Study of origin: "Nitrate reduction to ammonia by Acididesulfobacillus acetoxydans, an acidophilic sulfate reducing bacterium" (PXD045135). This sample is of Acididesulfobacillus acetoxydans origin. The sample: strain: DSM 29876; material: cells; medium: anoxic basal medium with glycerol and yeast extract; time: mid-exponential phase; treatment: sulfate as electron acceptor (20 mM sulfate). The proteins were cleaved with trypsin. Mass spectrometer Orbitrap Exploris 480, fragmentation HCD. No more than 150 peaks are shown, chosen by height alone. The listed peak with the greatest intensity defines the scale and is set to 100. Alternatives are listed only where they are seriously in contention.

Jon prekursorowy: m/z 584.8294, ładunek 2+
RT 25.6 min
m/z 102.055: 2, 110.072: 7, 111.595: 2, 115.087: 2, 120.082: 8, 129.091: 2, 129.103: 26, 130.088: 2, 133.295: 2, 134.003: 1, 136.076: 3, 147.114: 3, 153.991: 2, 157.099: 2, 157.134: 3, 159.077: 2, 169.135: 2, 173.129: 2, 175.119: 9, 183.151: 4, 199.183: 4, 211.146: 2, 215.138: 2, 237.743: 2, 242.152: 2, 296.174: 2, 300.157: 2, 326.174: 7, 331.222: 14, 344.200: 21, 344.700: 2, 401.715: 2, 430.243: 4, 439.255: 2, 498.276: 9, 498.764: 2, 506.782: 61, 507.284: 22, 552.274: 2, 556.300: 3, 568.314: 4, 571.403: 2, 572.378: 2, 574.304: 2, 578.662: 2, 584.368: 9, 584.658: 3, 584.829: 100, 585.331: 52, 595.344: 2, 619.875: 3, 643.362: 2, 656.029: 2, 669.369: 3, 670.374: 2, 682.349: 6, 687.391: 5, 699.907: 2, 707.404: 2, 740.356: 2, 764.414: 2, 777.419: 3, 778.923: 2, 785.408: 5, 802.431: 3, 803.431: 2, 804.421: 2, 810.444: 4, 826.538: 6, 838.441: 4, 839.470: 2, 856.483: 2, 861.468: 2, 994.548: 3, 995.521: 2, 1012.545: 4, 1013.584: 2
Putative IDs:
  GVPIDLGADRR, confident
PTMs: none | Chemical formula: C49H85N17O16 | Explained intensity: 74% | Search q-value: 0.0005 | Protein match: Arginase (DEACI_0853, A0A8S0WWD5) | Taxon: Acididesulfobacillus acetoxydans | Order taken from the database: G1-V2, P3-I4, G7-D9
Marked peaks: 129.10 [a(2)] | 157.10 [b(2)] | 175.12 [y(1)] | 183.15 [internal PI-CO] | 211.15 [internal PI] | 242.15 [internal LGA] | 326.17 [internal PID] | 331.22 [y(2)] | 344.20 [y(6)(2+)] | 344.70 [y(6)(2+)+i] | 401.72 [y(7)(2+)] | 439.26 [internal PIDL] | 498.28 [y(9)-NH3(2+)] | 506.78 [y(9)(2+)] | 507.28 [y(9)(2+)+i] | 556.30 [y(5)-H2O] | 574.30 [y(5)] | 584.83 [prec(2+)] | 585.33 [prec(2+)+i] | 595.34 [b(6)] | 669.37 [y(6)-H2O] | 687.39 [y(6)] | 785.41 [y(7)-NH3] | 802.43 [y(7)] | 803.43 [y(7)+i] | 810.44 [a(9)] | 838.44 [b(9)] | 994.55 [b(10)] | 995.52 [y(9)-NH3] | 1012.55 [y(9)]